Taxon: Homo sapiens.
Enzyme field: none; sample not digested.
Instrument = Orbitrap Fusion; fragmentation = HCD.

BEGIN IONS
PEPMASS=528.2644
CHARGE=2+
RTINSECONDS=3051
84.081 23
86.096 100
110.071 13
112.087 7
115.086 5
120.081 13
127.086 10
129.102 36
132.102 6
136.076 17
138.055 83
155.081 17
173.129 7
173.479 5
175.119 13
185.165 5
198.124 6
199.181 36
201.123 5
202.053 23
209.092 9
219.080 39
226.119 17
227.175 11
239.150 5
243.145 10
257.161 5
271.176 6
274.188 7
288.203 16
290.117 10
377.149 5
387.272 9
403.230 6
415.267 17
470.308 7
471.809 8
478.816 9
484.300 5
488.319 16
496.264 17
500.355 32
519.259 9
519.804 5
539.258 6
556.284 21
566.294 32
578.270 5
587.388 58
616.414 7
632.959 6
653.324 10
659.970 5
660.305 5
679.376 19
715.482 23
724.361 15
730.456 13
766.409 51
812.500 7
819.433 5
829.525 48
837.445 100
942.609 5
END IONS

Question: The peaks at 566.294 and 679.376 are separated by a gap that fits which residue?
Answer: A residue mass of 113.084, that of leucine or isoleucine (L/I), matches the observed gap of 113.082.

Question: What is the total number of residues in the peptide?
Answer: Residue count: 9.

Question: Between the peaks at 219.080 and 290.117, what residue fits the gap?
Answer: Taking the difference yields 71.037, in agreement with alanine (A), residue mass 71.037.

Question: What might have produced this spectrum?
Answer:
  AM[+15.9949]ASLYDRI (prob. 99%)

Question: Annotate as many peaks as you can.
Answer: 837.445 (y7); 86.096 (immonium L/I); 766.409 (y6); 219.080 (b2); 566.294 (y4); 679.376 (y5); 496.264 (precursor-CH4SO²⁺); 226.119 (b3-CH4SO); 155.081 (b2-CH4SO); 136.076 (immonium Y); 288.203 (y2); 290.117 (b3); 519.259 (precursor-H2O²⁺); 112.087 (immonium R-NH3); 271.176 (y2-NH3); 132.102 (y1); 403.230 (y3); 377.149 (b4); 819.433 (y7-H2O)

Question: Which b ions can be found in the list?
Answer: b2, b3 and b4.